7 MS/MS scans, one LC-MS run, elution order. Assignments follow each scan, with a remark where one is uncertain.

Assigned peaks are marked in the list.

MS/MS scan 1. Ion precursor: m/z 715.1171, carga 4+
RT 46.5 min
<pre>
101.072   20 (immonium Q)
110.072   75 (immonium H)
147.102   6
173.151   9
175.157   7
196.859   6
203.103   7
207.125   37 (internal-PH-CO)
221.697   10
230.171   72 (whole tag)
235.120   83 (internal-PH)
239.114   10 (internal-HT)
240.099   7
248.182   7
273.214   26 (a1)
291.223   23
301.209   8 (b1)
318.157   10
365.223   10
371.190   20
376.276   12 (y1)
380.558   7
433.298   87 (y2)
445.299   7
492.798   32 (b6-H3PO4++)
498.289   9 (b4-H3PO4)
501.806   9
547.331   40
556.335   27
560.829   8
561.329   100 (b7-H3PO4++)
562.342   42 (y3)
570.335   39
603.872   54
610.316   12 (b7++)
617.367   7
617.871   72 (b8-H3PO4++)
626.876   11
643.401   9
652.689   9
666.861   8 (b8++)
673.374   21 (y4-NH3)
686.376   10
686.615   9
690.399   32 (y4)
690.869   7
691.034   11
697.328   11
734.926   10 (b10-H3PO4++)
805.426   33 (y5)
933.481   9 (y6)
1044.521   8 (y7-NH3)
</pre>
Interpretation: (tmt)-AAGS(ph)K(tmt)EHIPHTEQQDQEGK(tmt), near certain

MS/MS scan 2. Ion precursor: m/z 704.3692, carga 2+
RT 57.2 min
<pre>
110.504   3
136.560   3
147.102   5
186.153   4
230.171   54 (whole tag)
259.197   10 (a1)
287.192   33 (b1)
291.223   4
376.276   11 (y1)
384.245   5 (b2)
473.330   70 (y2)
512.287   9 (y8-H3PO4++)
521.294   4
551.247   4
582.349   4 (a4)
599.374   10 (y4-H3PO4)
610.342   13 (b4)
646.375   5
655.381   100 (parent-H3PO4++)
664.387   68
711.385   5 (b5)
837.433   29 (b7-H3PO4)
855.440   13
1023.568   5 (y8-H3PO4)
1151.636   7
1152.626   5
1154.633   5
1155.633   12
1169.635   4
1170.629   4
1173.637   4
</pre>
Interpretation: (tmt)-GPPETGS(ph)PK(tmt), near certain

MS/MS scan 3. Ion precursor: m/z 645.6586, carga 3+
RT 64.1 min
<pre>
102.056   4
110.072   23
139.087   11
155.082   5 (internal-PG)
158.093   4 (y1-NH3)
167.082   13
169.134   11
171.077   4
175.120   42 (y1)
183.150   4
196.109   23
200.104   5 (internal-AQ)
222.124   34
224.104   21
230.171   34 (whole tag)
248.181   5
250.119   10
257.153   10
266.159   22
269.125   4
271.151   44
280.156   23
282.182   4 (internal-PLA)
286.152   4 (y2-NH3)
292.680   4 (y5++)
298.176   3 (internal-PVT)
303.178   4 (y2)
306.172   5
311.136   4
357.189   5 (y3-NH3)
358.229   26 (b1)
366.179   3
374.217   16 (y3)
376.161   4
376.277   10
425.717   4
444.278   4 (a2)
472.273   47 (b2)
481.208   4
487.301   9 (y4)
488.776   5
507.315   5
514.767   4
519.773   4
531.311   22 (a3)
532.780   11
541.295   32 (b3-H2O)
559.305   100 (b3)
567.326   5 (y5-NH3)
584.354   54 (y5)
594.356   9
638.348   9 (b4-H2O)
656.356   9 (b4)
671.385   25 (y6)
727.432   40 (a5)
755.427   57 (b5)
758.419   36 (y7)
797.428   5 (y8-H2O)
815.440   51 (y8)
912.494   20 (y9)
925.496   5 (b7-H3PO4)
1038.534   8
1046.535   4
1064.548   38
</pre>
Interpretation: (tmt)-QNSPVTS(ph)PGSSPLAQR, likely; or (tmt)-QNSPVT(ph)SPGSSPLAQR, long shot
Same sequence; the site is what is uncertain.

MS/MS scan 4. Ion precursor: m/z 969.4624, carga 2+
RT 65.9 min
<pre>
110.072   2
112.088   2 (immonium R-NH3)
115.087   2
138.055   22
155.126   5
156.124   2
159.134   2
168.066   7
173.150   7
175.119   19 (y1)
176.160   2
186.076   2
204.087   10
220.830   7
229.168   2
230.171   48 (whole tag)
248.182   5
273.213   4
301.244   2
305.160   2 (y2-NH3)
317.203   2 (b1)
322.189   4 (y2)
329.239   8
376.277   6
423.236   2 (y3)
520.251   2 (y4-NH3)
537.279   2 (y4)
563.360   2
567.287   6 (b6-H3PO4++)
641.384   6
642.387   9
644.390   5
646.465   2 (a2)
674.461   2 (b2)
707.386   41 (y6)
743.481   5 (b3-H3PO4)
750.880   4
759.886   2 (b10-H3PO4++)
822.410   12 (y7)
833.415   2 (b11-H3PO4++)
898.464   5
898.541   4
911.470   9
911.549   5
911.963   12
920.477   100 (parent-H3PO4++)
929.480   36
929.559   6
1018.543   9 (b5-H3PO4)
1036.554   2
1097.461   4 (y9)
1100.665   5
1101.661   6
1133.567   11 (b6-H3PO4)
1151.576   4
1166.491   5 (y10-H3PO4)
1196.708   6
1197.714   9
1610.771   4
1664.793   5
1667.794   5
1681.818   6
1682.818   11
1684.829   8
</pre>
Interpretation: (tmt)-SK(tmt)S(ph)C(cam)DDGLNTFR, near certain

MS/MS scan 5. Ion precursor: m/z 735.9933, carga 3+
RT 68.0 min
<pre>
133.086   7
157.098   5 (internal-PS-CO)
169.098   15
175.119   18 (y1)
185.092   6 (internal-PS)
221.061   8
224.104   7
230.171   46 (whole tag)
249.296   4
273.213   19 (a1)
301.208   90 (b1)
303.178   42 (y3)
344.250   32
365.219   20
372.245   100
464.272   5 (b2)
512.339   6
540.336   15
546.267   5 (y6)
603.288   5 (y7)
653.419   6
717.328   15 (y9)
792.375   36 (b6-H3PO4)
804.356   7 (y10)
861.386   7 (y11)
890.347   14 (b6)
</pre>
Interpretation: (tmt)-AYS(ph)GSDLPSGTGSGGGGADGAR, toss-up; or (tmt)-AYSGS(ph)DLPSGTGSGGGGADGAR, long shot
Same sequence; the site is what is uncertain.

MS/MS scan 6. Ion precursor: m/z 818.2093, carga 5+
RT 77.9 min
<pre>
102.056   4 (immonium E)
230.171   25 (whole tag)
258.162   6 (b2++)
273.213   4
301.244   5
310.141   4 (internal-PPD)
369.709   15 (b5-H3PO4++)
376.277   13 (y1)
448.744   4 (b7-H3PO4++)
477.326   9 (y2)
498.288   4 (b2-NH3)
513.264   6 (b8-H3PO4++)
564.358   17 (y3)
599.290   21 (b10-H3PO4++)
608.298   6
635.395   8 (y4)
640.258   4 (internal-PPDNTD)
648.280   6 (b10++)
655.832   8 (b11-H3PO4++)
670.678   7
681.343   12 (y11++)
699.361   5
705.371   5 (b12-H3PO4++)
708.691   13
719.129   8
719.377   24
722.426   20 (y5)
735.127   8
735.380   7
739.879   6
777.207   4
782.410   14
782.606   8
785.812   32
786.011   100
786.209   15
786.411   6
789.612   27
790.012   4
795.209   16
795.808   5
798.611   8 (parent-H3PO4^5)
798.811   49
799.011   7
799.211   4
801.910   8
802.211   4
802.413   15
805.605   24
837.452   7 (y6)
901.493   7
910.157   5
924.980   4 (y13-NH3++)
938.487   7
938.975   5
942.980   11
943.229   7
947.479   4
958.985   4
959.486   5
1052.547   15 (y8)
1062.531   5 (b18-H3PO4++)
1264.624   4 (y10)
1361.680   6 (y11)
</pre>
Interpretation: (tmt)-ERPGS(ph)TGEGDLVSLRENDM(ox)K(tmt)PPDNTDSASTK(tmt), very likely; or (tmt)-ERPGST(ph)GEGDLVSLRENDM(ox)K(tmt)PPDNTDSASTK(tmt), long shot
Same sequence; the site is what is uncertain.

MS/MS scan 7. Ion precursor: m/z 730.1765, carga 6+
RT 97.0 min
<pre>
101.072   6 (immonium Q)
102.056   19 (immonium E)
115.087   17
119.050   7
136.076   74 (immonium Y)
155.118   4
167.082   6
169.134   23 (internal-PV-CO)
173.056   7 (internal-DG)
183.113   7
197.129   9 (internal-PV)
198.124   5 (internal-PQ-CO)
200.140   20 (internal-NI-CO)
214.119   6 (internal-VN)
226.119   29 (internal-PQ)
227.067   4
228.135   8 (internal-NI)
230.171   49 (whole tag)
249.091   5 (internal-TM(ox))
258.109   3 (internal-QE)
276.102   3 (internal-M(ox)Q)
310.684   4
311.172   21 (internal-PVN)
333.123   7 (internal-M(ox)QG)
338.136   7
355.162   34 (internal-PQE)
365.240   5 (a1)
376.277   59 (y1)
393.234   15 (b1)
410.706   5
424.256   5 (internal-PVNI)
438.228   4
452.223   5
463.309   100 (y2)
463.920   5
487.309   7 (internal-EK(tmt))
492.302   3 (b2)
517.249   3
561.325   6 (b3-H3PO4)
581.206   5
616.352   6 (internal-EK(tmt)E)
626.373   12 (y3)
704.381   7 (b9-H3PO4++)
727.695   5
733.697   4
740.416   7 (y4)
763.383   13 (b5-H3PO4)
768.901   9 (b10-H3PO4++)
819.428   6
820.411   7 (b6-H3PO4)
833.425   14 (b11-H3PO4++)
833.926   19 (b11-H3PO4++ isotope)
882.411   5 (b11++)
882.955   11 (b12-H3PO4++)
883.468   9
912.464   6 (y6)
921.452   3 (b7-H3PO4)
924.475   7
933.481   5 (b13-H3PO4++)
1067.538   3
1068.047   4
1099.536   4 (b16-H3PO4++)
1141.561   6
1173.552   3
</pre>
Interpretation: (tmt)-YVS(ph)SDGTEK(tmt)EEVTM(ox)QGM(ox)PQEPVNIEDGDNYSK(tmt), likely; or (tmt)-YVSS(ph)DGTEK(tmt)EEVTM(ox)QGM(ox)PQEPVNIEDGDNYSK(tmt), long shot
Same sequence; the site is what is uncertain.

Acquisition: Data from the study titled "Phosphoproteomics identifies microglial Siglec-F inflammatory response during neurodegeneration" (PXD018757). The sample was sourced from Mus musculus. Conditions of this sample: method: TMT labelled, phosphopeptide enrichment, LC-MS/MS. Digested with trypsin. The method of fragmentation was HCD.